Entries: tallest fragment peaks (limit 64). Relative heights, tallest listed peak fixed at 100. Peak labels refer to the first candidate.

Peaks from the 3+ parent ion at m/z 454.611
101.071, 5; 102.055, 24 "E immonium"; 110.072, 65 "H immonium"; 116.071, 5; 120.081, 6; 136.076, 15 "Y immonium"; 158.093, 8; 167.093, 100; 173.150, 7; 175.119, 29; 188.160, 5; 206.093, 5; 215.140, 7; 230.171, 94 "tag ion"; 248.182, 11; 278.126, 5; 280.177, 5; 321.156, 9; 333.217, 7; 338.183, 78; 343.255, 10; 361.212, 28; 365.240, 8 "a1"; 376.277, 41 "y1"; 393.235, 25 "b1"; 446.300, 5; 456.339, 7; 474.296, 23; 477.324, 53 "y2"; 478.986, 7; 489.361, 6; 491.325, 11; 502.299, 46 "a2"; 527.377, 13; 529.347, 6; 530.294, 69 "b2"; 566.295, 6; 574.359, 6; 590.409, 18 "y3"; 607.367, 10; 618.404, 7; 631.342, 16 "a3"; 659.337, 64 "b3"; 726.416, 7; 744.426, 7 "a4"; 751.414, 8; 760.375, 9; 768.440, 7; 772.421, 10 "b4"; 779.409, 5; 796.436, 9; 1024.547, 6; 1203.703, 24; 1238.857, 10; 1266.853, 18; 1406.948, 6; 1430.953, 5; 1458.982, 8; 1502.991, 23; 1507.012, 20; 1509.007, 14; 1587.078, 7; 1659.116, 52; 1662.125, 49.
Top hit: (tmt)-YHELITK(tmt)
ID confidence: very high
Other possibilities: none
Modified residues: a TMT 6/10/11-plex tag on the N-terminus and a TMT 6/10/11-plex tag on K7; Molecular formula: C58[13C]8H106N12[15N]2O16; Monoisotopic mass: 1360.8120 Da; Share of listed intensity explained: 44%; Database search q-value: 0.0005; Precursor neutral mass: 1360.811 Da; Order taken from the database: none

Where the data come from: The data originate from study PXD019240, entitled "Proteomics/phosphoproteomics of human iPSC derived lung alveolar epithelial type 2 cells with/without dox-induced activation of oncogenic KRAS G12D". organism=Homo sapiens. Sample conditions: strain: iPSC line with NKX2-1 GFP and SFTPC tdTomato reporters; material: iPSC-derived alveolar epithelial type 2 cells; genotype: doxycycline-inducible KRAS G12D in AAVS1; extract: whole proteome; tmt mix: doxycycline vs vehicle. The digest was prepared with trypsin. What were the spectra measured on? Q Exactive HF-X. Multiply charged fragments may be listed at their singly charged m/z, since the data were charge-deconvoluted.